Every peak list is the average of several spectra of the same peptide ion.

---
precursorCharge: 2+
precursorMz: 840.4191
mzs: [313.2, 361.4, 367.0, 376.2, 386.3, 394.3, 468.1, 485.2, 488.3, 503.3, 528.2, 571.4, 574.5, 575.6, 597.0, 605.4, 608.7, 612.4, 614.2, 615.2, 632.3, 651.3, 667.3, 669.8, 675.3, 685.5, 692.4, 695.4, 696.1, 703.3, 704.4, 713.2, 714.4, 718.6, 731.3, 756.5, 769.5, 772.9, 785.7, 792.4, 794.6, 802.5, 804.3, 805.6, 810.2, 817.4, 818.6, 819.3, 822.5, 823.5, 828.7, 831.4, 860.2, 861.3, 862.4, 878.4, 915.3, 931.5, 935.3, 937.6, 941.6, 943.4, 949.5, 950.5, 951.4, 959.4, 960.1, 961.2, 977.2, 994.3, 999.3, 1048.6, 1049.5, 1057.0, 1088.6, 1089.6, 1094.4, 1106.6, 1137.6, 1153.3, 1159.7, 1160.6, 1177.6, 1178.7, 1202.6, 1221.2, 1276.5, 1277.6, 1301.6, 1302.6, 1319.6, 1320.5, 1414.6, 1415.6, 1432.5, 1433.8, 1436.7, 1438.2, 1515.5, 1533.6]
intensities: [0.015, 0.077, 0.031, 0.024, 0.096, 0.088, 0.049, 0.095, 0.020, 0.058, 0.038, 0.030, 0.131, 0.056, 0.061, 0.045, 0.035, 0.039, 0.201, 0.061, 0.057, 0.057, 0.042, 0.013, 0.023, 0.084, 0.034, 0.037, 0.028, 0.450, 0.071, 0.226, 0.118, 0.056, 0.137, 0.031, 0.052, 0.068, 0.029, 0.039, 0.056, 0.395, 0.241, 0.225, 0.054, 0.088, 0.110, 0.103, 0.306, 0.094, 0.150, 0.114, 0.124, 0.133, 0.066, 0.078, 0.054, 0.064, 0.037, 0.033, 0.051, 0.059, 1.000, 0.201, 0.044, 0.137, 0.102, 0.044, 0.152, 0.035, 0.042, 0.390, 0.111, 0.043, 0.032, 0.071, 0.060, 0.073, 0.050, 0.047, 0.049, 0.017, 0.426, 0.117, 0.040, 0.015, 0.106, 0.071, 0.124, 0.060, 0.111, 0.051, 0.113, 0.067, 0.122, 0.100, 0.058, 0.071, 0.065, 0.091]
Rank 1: ENC(+57.02)VEVFVENVLTK (secure, 99%)
Calculated mass: 1678.8236 Da; Matched intensity: 62%; Cleavages seen: 11 of 13; Protein: Mitochondrial genome maintenance protein mgm101 (mgm101, O14354); Protein positions: 237-250; Taxon: Schizosaccharomyces pombe
Labelled peaks: 361.4 y3; 376.2 a3; 485.2 b4-H2O; 503.3 b4; 574.5 y5; 575.6 y5 M+1; 614.2 b5-H2O; 632.3 b5; 685.5 y6-H2O; 703.3 y6; 704.4 y6 M+1; 713.2 b6-H2O; 731.3 b6; 802.5 y7; 831.4 precursor-H2O++; 860.2 b7-H2O; 861.3 b7-NH3; 862.4 b7-NH3 M+1; 878.4 b7; 931.5 y8-H2O; 949.5 y8; 950.5 y8 M+1; 959.4 b8-H2O; 977.2 b8; 1048.6 y9; 1049.5 y9 M+1; 1106.6 b9; 1159.7 y10-H2O; 1177.6 y10; 1178.7 y10 M+1; 1202.6 b10-H2O; 1276.5 y11; 1277.6 y11 M+1; 1301.6 b11-H2O; 1319.6 b11; 1320.5 b11 M+1; 1414.6 b12-H2O; 1432.5 b12; 1436.7 y12; 1533.6 b13

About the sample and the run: Sample from Schizosaccharomyces pombe. Fragmentation | CID. Fragment m/z values are accurate only to about 0.5.